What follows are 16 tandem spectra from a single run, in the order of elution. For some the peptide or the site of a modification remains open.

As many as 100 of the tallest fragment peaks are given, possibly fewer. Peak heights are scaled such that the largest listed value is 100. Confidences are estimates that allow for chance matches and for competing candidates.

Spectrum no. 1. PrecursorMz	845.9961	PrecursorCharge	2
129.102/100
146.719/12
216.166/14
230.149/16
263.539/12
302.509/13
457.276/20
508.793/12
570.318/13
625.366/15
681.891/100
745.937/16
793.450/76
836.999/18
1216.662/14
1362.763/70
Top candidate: VTKPSEKKPAPAPAAAK [probable, 90%]
Taxon: Nasonia vitripennis
Interpreted peaks: 129.102 y1-H2O, 230.149 internal TK, 457.276 y5, 625.366 y7, 681.891 y14²⁺, 745.937 y15²⁺, 793.450 y9, 1362.763 y14

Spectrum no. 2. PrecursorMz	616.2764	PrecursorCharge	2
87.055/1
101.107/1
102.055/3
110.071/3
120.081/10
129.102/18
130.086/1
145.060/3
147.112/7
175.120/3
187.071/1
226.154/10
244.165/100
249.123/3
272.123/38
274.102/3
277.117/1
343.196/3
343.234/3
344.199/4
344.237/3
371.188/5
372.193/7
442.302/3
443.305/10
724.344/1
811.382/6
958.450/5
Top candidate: SGEFSNSSTSTK [probable, 90%]
Taxon: Nasonia vitripennis
Interpreted peaks: 87.055 Imm-N, 101.107 Imm-K, 102.055 Imm-E, 120.081 Imm-F, 129.102 y1-H2O, 130.086 y1-NH3, 145.060 b2, 147.112 y1, 274.102 b3, 724.344 y7, 811.382 y8, 958.450 y9

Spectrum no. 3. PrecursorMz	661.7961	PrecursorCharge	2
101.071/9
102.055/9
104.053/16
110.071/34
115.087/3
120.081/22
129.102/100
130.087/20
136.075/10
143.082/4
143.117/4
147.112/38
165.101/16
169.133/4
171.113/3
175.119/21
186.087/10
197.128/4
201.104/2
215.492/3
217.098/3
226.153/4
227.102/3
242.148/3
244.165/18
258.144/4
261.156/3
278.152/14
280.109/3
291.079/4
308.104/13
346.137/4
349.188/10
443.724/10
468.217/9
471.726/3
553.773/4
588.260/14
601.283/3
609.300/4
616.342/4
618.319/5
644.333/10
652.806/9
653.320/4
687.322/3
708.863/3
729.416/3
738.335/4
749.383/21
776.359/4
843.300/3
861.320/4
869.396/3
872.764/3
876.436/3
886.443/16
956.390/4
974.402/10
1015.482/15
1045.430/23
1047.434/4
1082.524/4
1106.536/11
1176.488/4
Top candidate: FC[Carbamidomethyl]EHGETLAMK [secure, 99%]
Taxon: Nasonia vitripennis
Interpreted peaks: 102.055 Imm-E, 104.053 Imm-M, 110.071 Imm-H, 120.081 Imm-F, 129.102 y1-H2O, 130.087 y1-NH3, 147.112 y1, 278.152 y2, 280.109 a2, 308.104 b2, 349.188 y3, 443.724 y8²⁺, 588.260 y10²⁺, 749.383 y7, 843.300 b7-H2O, 861.320 b7, 886.443 y8, 956.390 b8-H2O, 974.402 b8, 1015.482 y9, 1045.430 b9

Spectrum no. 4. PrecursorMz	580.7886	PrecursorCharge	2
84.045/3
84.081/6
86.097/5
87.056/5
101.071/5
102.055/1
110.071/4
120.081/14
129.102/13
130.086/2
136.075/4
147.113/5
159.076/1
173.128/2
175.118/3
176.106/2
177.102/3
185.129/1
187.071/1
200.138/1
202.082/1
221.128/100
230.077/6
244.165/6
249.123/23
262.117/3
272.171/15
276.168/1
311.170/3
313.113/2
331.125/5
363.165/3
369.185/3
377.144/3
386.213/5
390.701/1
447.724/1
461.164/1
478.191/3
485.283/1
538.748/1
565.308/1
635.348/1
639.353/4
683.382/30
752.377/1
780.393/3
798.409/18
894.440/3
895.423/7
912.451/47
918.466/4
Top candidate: TFNDTPVNPR [secure, 99%]
Taxon: Nasonia vitripennis
Interpreted peaks: 87.056 Imm-N, 120.081 Imm-F, 175.118 y1, 202.082 internal ND-CO, 221.128 a2, 230.077 internal ND, 249.123 b2, 262.117 internal FN, 272.171 y2, 311.170 internal PVN, 313.113 internal NDT-H2O, 331.125 internal NDT, 363.165 b3, 369.185 y3-NH3, 377.144 internal FND, 386.213 y3, 390.701 y7-H2O²⁺, 447.724 y8-H2O²⁺, 461.164 b4-NH3, 478.191 b4, 485.283 y4, 565.308 y5-NH3, 683.382 y6, 780.393 y7-H2O, 798.409 y7, 894.440 y8-H2O, 895.423 y8-NH3, 912.451 y8

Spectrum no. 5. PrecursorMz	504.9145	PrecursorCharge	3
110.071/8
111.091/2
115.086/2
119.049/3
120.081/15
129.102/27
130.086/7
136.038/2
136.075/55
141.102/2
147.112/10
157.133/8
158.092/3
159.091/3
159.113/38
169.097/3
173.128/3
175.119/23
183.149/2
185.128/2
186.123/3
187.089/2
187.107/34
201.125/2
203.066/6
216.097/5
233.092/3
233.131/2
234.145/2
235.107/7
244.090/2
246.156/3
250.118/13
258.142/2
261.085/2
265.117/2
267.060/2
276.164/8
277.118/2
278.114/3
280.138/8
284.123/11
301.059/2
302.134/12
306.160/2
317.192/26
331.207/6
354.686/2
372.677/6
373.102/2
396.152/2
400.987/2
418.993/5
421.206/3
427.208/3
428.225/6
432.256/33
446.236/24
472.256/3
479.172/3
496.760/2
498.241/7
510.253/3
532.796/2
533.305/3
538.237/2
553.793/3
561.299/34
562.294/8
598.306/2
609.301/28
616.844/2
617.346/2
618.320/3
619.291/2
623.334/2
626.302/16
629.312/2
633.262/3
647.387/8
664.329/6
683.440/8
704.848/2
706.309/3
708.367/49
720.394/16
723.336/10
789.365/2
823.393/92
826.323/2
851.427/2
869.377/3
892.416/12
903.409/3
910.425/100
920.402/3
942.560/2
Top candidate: NYENSGKPLSFEK [secure, 98%]
Taxon: Nasonia vitripennis
Interpreted peaks: 120.081 Imm-F, 129.102 y1-H2O, 130.086 y1-NH3, 136.075 Imm-Y, 147.112 y1, 250.118 a2, 258.142 y2-H2O, 261.085 b2-NH3, 278.114 b2, 510.253 y4, 553.793 y10²⁺, 609.301 y11-H2O²⁺, 618.320 y11²⁺, 619.291 b11²⁺, 623.334 y5, 720.394 y6

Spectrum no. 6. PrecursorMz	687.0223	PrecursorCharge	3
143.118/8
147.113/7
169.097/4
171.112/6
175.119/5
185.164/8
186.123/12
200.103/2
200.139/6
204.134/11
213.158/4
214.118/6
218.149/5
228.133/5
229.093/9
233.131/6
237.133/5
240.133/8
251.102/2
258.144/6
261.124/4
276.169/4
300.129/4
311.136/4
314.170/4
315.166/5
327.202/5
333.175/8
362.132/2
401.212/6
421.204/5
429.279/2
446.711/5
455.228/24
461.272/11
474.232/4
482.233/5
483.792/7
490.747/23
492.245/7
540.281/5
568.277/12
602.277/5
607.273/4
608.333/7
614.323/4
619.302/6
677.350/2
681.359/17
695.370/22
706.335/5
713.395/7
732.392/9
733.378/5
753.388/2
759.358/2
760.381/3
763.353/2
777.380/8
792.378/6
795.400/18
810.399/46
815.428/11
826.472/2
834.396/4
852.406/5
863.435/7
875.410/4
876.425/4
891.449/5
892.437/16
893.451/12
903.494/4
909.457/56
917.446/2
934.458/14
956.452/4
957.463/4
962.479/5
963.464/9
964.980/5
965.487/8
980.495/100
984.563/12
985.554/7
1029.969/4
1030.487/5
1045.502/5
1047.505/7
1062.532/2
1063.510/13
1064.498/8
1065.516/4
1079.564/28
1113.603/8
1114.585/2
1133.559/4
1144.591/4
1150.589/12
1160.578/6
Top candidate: KEYFINNAVAVDSFKEGK [secure, 99%]
Interpreted peaks: 143.118 internal AV-CO, 147.113 y1, 171.112 internal AV, 186.123 y2-H2O, 200.139 internal IN-CO, 204.134 y2, 228.133 internal IN, 229.093 internal NN, 240.133 b2-H2O, 258.144 b2, 276.169 internal FK, 300.129 internal NNA, 311.136 internal YF, 315.166 y3-H2O, 333.175 y3, 421.204 b3, 446.711 b7-NH3²⁺, 455.228 b7²⁺, 461.272 y4, 482.233 b8-NH3²⁺, 490.747 b8²⁺, 492.245 internal SFKE, 540.281 b9²⁺, 568.277 b4, 608.333 y5, 677.350 y6-H2O, 681.359 b5, 695.370 y6, 777.380 b6-H2O, 792.378 y7-H2O, 795.400 b6, 810.399 y7, 891.449 b7-H2O, 892.437 b7-NH3, 909.457 b7, 957.463 y17-NH3²⁺, 962.479 b8-H2O, 963.464 b8-NH3, 980.495 b8, 1062.532 b9-NH3, 1079.564 b9, 1133.559 b10-NH3, 1150.589 b10

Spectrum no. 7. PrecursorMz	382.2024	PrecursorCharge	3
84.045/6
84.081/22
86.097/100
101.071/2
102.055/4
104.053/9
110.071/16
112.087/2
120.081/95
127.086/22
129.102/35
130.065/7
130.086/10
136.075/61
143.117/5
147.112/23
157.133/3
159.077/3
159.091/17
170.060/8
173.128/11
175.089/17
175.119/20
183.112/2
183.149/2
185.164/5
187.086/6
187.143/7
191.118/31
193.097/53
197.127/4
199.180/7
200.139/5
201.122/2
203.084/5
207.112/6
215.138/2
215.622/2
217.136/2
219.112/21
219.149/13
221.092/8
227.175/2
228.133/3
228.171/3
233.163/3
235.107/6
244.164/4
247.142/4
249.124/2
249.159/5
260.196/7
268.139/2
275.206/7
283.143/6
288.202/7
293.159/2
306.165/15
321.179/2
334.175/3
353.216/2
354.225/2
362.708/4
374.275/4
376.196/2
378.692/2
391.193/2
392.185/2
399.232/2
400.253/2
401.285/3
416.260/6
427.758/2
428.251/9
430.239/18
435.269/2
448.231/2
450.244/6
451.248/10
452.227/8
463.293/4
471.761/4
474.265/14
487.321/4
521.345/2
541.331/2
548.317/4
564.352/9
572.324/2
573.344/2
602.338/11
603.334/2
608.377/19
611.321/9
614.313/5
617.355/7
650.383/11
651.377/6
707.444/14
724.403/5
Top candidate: AMAFLHGLER [probable, 95%]
Taxon: Nasonia vitripennis
Interpreted peaks: 84.045 Imm-E-H2O, 86.097 Imm-L/I, 102.055 Imm-E, 104.053 Imm-M, 110.071 Imm-H, 112.087 Imm-R-NH3, 120.081 Imm-F, 175.089 a2, 175.119 y1, 203.084 b2, 306.165 y5²⁺, 362.708 y6²⁺, 376.196 p-H2O³⁺, 399.232 y3-H2O, 471.761 y8²⁺, 474.265 y4, 611.321 y5, 724.403 y6

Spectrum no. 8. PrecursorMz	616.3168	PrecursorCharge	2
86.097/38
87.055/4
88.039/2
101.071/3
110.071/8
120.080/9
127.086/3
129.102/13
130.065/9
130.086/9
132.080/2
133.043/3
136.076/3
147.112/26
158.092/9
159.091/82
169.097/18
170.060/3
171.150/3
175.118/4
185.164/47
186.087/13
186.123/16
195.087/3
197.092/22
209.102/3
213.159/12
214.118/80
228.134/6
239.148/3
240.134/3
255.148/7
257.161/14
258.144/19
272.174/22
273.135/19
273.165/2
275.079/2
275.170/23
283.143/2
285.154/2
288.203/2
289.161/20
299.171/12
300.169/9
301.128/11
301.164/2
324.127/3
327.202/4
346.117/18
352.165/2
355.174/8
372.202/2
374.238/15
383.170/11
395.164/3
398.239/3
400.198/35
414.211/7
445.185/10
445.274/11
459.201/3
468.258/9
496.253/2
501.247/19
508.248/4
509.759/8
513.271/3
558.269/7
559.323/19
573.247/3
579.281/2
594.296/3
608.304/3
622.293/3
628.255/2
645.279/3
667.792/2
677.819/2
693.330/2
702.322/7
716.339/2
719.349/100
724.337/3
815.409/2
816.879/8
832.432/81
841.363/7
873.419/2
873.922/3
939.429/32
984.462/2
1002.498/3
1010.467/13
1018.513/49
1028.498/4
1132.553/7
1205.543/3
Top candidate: VNWLC[Carbamidomethyl]NAVQK [secure, 99%]
Taxon: Nasonia vitripennis
Interpreted peaks: 86.097 Imm-L/I, 87.055 Imm-N, 101.071 Imm-Q, 129.102 y1-H2O, 130.086 y1-NH3, 133.043 Imm-C(cam), 147.112 y1, 158.092 internal NA-CO, 159.091 Imm-W, 186.087 internal NA, 186.123 a2, 197.092 b2-NH3, 214.118 b2, 228.134 internal VQ, 257.161 y2-H2O, 258.144 y2-NH3, 272.174 internal WL-CO, 273.135 internal NW-CO, 275.079 internal C[Carbamidomethyl]N, 275.170 y2, 285.154 internal NAV, 299.171 internal AVQ, 300.169 internal WL, 301.128 internal NW, 346.117 internal C[Carbamidomethyl]NA, 372.202 a3, 374.238 y3, 383.170 b3-NH3, 400.198 b3, 414.211 internal NWL, 445.185 internal C[Carbamidomethyl]NAV, 445.274 y4, 459.201 internal LC[Carbamidomethyl]NA, 496.253 b4-NH3, 501.247 y8-NH3²⁺, 509.759 y8²⁺, 558.269 y9-NH3²⁺, 559.323 y5, 702.322 y6-NH3, 719.349 y6, 815.409 y7-NH3, 832.432 y7, 841.363 b7-NH3, 1018.513 y8, 1132.553 y9
Further peaks fit a co-eluting peptide: VLNAIEGHAPFQYDNR, 3+, precursor 615.31. Ions: 175.118 y1, 213.159 b2, 289.161 y2, 327.202 b3, 398.239 b4, 939.429 y7, 1010.467 y8

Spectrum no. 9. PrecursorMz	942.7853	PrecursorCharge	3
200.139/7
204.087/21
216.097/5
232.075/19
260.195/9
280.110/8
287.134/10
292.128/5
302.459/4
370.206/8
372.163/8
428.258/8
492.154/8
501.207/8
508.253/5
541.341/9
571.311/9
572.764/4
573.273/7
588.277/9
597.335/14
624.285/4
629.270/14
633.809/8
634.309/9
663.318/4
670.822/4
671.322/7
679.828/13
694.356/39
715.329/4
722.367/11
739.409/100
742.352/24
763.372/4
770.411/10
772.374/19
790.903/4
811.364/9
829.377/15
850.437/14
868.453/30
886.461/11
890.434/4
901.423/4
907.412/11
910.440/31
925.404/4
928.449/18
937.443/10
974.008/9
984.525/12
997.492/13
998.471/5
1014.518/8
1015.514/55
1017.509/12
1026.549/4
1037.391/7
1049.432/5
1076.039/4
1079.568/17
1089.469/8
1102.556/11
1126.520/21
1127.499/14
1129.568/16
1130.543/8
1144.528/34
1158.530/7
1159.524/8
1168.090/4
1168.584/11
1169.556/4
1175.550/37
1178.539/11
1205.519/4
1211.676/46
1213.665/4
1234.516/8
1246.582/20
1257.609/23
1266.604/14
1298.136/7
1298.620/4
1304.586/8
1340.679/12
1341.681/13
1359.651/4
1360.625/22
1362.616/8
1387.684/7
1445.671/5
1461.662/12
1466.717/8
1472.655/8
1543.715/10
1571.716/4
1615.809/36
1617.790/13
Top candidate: AC[Carbamidomethyl]MEMGDKNPILSIHDQGAGGNGNVLK [probable, 90%]
Taxon: Nasonia vitripennis
Interpreted peaks: 232.075 b2, 260.195 y2, 492.154 b4, 633.809 y13²⁺, 634.309 y13²⁺ 13C, 715.329 b13-H2O²⁺, 886.461 y10, 997.492 y11-NH3, 1014.518 y11, 1037.391 b9, 1102.556 y22²⁺, 1129.568 y12, 1168.090 y23²⁺, 1168.584 y23²⁺ 13C, 1234.516 b24²⁺, 1266.604 y13, 1298.136 y25²⁺, 1360.625 b12, 1466.717 y15, 1543.715 b14-NH3

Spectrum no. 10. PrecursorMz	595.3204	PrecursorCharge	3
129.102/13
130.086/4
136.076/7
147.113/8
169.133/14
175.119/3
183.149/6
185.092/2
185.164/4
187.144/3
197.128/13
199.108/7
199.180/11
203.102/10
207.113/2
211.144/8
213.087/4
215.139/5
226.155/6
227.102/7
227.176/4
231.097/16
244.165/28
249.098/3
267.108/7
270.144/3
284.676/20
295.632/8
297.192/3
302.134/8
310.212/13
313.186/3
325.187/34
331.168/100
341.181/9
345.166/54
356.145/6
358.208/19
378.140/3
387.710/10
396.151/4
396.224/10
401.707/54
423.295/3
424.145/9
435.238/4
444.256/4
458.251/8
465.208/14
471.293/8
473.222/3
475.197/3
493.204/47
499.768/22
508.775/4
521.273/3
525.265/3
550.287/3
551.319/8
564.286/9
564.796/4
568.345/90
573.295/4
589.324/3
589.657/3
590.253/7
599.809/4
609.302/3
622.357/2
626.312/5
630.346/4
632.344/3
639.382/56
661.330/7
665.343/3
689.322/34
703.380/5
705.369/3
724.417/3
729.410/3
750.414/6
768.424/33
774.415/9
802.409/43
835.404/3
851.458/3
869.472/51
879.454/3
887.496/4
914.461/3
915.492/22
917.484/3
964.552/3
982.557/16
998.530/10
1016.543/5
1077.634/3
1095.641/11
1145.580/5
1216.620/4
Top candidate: EQFQKLLEEANLHGK [uncertain, 55%]
Interpreted peaks: 129.102 y1-H2O, 130.086 y1-NH3, 147.113 y1, 331.168 b5²⁺, 387.710 b6²⁺, 444.256 b7²⁺, 499.768 b8-H2O²⁺, 508.775 b8²⁺, 564.286 b9-H2O²⁺, 573.295 b9²⁺, 599.809 b10-H2O²⁺, 661.330 b5, 774.415 b6, 887.496 b7, 998.530 b8-H2O, 1016.543 b8, 1145.580 b9, 1216.620 b10

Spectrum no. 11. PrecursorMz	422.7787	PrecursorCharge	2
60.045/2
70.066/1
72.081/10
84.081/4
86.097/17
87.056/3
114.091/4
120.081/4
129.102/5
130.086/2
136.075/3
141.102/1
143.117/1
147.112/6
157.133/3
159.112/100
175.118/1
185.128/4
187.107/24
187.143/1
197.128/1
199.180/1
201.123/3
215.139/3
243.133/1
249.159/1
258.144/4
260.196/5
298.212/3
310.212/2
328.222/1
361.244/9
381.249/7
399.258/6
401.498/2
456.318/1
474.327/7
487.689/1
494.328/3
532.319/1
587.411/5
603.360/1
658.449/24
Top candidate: SVALLTLK [secure, 99%]
Taxon: Nasonia vitripennis
Interpreted peaks: 60.045 a1, 72.081 Imm-V, 84.081 Imm-K-NH3, 86.097 Imm-L/I, 129.102 y1-H2O, 130.086 y1-NH3, 147.112 y1, 157.133 internal AL-CO, 159.112 a2, 185.128 internal AL, 187.107 b2, 187.143 internal LT-CO, 197.128 internal LT-H2O, 215.139 internal LT, 258.144 b3, 260.196 y2, 298.212 internal ALL, 310.212 internal LLT-H2O, 328.222 internal LLT, 361.244 y3, 399.258 internal ALLT, 456.318 y4-H2O, 474.327 y4, 587.411 y5, 658.449 y6

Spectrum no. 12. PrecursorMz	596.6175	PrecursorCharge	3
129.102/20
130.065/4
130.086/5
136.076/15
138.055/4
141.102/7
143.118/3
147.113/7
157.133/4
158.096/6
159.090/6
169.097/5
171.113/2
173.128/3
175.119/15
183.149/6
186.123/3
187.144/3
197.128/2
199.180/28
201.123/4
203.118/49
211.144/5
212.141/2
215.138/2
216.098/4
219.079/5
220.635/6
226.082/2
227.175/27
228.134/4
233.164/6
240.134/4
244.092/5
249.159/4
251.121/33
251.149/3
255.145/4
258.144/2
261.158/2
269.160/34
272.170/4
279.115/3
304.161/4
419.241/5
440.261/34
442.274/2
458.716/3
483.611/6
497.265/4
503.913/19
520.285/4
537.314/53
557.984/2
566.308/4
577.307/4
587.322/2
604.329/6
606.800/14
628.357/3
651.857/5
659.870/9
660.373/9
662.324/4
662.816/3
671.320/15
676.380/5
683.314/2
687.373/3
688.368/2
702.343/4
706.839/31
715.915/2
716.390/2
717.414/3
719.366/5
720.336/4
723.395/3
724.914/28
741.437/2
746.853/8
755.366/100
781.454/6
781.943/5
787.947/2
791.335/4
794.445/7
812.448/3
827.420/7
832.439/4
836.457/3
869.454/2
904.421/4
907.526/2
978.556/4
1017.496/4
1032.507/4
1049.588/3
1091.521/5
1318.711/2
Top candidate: FMPAENRDNFFIMR [secure, 99%]
Taxon: Nasonia vitripennis
Interpreted peaks: 175.119 y1, 251.121 a2, 279.115 b2, 419.241 y3, 503.913 y12³⁺, 566.308 y4, 606.800 y9²⁺, 671.320 y10²⁺, 683.314 internal PAENRD, 706.839 y11²⁺, 746.853 y12-NH3²⁺, 755.366 y12²⁺, 827.420 y6

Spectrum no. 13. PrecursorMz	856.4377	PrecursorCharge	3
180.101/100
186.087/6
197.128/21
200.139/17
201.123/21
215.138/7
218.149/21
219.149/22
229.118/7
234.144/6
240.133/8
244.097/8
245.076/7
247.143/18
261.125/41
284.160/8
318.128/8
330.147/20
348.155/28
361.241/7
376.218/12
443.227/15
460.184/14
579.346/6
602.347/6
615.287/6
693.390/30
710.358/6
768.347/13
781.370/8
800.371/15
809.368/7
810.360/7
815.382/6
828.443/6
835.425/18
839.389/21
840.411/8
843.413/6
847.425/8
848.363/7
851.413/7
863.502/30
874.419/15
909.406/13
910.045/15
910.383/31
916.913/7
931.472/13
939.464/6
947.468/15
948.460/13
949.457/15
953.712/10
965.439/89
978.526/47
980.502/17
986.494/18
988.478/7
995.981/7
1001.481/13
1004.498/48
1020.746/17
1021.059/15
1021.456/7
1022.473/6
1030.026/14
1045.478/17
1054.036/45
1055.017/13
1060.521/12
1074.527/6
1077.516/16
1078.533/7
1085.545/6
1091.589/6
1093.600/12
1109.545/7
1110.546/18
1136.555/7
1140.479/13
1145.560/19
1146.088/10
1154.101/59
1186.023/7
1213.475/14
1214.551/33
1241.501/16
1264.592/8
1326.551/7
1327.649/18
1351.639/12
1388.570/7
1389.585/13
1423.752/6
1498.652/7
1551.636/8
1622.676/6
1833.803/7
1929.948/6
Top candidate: LM[Oxidation]SLVNNTTHLIHQEEMLASAKA [probable, 90%]
Taxon: Nasonia vitripennis
Interpreted peaks: 180.101 y4-NH3²⁺, 197.128 b2-CH4SO, 200.139 y2-H2O, 201.123 y2-NH3, 218.149 y2, 261.125 b2, 284.160 b3-CH4SO, 330.147 b3-H2O, 348.155 b3, 376.218 y4, 443.227 b4-H2O, 931.472 y9-H2O, 947.468 y17²⁺, 949.457 y9, 995.981 b17-NH3²⁺, 1004.498 b17²⁺, 1054.036 y19²⁺, 1077.516 y10, 1109.545 b10-H2O, 1110.546 b10-NH3, 1145.560 y21-NH3²⁺, 1154.101 y21²⁺, 1327.649 y12, 1423.752 y13-NH3

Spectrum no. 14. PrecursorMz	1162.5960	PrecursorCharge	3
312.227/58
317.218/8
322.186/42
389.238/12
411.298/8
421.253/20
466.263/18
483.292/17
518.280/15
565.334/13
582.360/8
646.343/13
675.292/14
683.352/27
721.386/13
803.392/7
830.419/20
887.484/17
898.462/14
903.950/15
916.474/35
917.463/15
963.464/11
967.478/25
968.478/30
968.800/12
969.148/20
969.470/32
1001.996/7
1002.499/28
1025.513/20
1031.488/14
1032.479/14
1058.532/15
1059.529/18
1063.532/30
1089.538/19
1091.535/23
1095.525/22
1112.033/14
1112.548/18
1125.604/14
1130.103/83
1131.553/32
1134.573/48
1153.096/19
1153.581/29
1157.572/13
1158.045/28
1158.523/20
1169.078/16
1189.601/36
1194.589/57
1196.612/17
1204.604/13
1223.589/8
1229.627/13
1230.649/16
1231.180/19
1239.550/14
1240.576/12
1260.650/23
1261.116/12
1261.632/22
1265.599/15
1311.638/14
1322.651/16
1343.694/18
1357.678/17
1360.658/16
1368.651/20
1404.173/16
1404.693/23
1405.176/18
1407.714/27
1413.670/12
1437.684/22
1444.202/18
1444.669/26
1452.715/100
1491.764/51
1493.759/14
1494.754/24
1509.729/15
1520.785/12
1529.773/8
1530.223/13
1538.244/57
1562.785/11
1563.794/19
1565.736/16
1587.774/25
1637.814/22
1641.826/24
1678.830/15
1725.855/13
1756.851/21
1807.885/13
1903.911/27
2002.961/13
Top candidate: VLVVGNPANTNALIC[Carbamidomethyl]SHYAPSIPKENFTAMTR [probable, 90%]
Taxon: Nasonia vitripennis
Interpreted peaks: 312.227 b3, 411.298 b4, 565.334 b6-NH3, 582.360 b6, 1112.033 y19²⁺, 1194.589 y10, 1261.116 y22²⁺, 1311.638 y23²⁺, 1368.651 y24²⁺, 1404.173 y25²⁺, 1444.202 y26-NH3²⁺, 1452.715 y26²⁺, 1491.764 y13, 1509.729 y27²⁺, 1538.244 y28²⁺, 1562.785 y14, 1563.794 y14 13C, 1587.774 y29²⁺, 1725.855 y15

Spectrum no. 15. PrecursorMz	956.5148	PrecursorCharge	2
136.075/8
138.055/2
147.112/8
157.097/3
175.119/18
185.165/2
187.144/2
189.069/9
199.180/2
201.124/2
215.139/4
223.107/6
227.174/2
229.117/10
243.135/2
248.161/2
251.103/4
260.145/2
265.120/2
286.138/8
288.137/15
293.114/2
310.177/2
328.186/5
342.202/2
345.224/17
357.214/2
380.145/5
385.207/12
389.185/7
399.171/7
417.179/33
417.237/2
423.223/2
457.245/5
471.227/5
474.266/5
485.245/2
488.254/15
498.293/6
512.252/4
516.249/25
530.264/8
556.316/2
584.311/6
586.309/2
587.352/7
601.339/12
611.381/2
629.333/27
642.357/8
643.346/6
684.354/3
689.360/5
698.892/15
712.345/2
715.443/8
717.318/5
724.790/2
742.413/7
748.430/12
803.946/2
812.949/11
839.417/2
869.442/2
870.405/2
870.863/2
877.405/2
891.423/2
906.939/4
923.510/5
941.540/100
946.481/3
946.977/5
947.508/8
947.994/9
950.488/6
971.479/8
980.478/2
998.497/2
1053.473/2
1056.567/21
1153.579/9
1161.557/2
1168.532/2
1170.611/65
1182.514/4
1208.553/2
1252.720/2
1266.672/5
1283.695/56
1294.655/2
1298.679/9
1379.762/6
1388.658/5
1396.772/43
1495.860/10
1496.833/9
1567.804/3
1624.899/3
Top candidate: MGVEVLINDPEKLEGIR [secure, 99%]
Taxon: Nasonia vitripennis
Interpreted peaks: 157.097 internal GV, 175.119 y1, 189.069 b2, 199.180 internal LI-CO, 201.124 internal VE-CO, 215.139 internal LE-CO, 227.174 internal LI, 229.117 internal VE, 243.135 internal LE, 260.145 a3, 286.138 internal GVE, 288.137 b3, 310.177 internal VEV-H2O, 328.186 internal VEV, 342.202 internal EVL, 345.224 y3, 385.207 internal GVEV, 389.185 a4, 399.171 b4-H2O, 417.179 b4, 457.245 y4-NH3, 474.266 y4, 488.254 a5, 516.249 b5, 587.352 y5, 601.339 a6, 629.333 b6, 642.357 y11²⁺, 698.892 y12²⁺, 715.443 y6, 742.413 b7, 748.430 y13²⁺, 803.946 y14-H2O²⁺, 812.949 y14²⁺, 941.540 y8, 947.508 p-H2O²⁺, 947.994 p-NH3²⁺, 971.479 b9, 1056.567 y9, 1153.579 y10-NH3, 1170.611 y10, 1266.672 y11-NH3, 1283.695 y11, 1379.762 y12-NH3, 1396.772 y12, 1495.860 y13, 1567.804 b14, 1624.899 y14

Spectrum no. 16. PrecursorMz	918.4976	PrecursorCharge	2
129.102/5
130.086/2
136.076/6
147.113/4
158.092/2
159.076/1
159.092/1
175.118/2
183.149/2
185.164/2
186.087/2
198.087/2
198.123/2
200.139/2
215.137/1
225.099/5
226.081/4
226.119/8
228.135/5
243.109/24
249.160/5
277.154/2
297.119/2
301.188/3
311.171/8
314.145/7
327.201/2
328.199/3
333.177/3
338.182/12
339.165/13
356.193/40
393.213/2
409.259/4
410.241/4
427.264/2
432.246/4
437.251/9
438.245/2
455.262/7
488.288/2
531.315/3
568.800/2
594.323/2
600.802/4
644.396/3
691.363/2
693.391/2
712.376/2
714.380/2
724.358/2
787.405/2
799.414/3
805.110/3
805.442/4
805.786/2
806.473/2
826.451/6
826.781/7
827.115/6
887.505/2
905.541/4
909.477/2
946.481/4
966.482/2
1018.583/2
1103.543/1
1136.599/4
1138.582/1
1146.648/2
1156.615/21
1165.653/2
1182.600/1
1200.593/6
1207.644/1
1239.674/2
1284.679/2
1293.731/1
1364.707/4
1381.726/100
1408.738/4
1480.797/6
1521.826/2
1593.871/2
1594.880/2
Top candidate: QNLVPQPIFSFYLNR [secure, 99%]
Taxon: Nasonia vitripennis
Interpreted peaks: 136.076 Imm-Y, 158.092 y1-NH3, 175.118 y1, 198.123 internal PQ-CO, 200.139 internal NL-CO, 225.099 b2-H2O, 226.081 b2-NH3, 226.119 internal PQ, 228.135 internal NL, 243.109 b2, 327.201 internal NLV, 328.199 a3, 338.182 b3-H2O, 339.165 b3-NH3, 356.193 b3, 427.264 a4, 437.251 b4-H2O, 455.262 b4, 691.363 y11²⁺, 712.376 y5, 799.414 y6, 909.477 p-H2O²⁺, 946.481 y7, 1156.615 y9, 1284.679 y10, 1364.707 y11-NH3, 1381.726 y11, 1480.797 y12, 1593.871 y13, 1594.880 y13 13C
Further peaks fit a co-eluting peptide: YLPPATQVVLVSATLPHEILEM[Oxidation]TSK, 3+, precursor 918.50. Ions: 147.113 y1, 277.154 b2, 724.358 y6, 966.482 y8, 1103.543 y9, 1200.593 y10

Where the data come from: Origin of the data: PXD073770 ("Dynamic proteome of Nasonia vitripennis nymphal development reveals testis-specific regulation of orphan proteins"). The sample derives from Nasonia vitripennis. Digestion of the proteins employed trypsin. Acquisition instrument: Q Exactive HF.